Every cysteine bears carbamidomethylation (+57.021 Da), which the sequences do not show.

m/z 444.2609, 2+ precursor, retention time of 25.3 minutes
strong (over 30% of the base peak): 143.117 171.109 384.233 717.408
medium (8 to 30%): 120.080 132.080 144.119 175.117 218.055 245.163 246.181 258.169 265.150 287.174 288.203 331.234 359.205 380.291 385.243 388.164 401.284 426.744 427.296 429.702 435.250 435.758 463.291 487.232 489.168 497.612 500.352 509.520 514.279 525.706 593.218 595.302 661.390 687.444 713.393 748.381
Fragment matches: a2 (143.117), b2 (171.109), y1 (175.117), y2 (288.203), y6++ (359.205), b4 (388.164), y3 (401.284), precursor-H2O++ (435.250), b5 (487.232), y4 (500.352), b7 (713.393), y6 (717.408)
Hits:
* GLGCVLIR	high, 95%
Modified residues: only the fixed ones; Molecular formula: C38H70N12O10S; Precursor error: +1.6 ppm; Organism: Homo sapiens; Termini: one end was not made by the enzyme

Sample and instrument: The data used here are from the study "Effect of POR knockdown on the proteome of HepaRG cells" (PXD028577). Sample organism: Homo sapiens. The sample: strain: HepaRG; material: differentiated HepaRG cells. Proteins were digested with trypsin. MS used: 6550 iFunnel Q-TOF LC/MS.